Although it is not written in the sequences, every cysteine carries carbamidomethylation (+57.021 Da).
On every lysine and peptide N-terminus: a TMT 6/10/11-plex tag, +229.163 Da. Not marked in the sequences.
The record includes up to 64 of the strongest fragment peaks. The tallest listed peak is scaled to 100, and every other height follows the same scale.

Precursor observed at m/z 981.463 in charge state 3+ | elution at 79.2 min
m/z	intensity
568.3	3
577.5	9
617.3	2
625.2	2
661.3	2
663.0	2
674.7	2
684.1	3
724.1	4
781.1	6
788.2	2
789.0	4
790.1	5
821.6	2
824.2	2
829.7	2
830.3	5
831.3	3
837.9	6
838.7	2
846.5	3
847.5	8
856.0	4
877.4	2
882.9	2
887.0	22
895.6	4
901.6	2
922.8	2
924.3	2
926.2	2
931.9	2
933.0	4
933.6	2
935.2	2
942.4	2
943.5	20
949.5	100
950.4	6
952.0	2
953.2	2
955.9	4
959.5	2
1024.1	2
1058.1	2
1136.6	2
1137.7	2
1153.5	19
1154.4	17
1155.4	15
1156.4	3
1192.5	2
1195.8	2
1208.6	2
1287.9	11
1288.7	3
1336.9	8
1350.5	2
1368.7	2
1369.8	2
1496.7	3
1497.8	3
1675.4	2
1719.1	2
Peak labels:
661.3	y5+
1153.5	y10+
577.5	y10++
1496.7	y13+ +ETI
617.3	b6++
724.1	b8++ +NV
933.6	b4-H3PO4+
952.0	b13-H3PO4++
1154.4	y10+ isotope
1497.8	y13+ isotope
Match: KYS(ph)NSDNVETIPNSGHMEEPR (prob. 0.75) or KYSNS(ph)DNVETIPNSGHMEEPR (prob. 0.25)
Too few site-determining ions to place the modification firmly.
Protein: Metabotropic glycine receptor (Gpr158, Q8C419) | Protein positions: 942-962 | Taxon: Mus musculus | Precursor neutral mass: 2941.367 Da

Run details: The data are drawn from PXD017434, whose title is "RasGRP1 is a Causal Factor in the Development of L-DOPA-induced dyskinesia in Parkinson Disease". organism=Mus musculus. Striatum lysed in RIPA, acetone precipitated, reduced/alkylated, trypsin digested, TMT labelled and pooled; phosphopeptides enriched with Fe-NTA; nanoLC on PepMap C18 (240 min gradient), Orbitrap Fusion SPS-MS3. Conditions of this sample: material: striatum; treatment: L-DOPA; extract: phosphopeptide enrichment (Fe-NTA). Proteins were digested with trypsin. The fragmentation method was CID, and the measurements were made on Orbitrap Fusion. The fragment scans are low resolution (about ±0.5 m/z).